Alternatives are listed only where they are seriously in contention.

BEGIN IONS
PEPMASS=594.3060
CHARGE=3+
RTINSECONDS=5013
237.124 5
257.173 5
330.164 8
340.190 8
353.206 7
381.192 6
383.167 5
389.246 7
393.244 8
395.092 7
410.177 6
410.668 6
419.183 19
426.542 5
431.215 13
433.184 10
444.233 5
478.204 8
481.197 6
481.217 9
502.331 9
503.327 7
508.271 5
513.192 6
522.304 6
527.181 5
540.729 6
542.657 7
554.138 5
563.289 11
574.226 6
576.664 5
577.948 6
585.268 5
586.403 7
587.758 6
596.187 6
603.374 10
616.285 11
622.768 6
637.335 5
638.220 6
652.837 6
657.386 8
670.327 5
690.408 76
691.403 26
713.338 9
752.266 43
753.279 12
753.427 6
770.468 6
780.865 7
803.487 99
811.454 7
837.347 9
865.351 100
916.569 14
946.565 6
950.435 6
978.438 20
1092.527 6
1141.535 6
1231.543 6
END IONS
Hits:
* [Formyl]-MDPHENILLSTLEIK - 0.80
Measured neutral mass: 1779.896 Da
Identified fragments:
389.25  y3
393.24  y7-18^2
431.22  int STLE
433.18  b7^2
478.20  int PHEN
481.22  b8-17^2
502.33  y4
603.37  y5
638.22  b5
690.41  y6
752.27  b6
803.49  y7
811.45  y14^2
865.35  b7
916.57  y8
978.44  b8

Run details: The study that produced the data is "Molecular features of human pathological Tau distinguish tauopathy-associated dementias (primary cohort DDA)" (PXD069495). Derived from Homo sapiens. Sample conditions: material: cerebral cortex; clinical group: chronic traumatic encephalopathy; extract: sarkosyl-insoluble fraction. Cleaved with trypsin. The measurements were made on timsTOF Pro.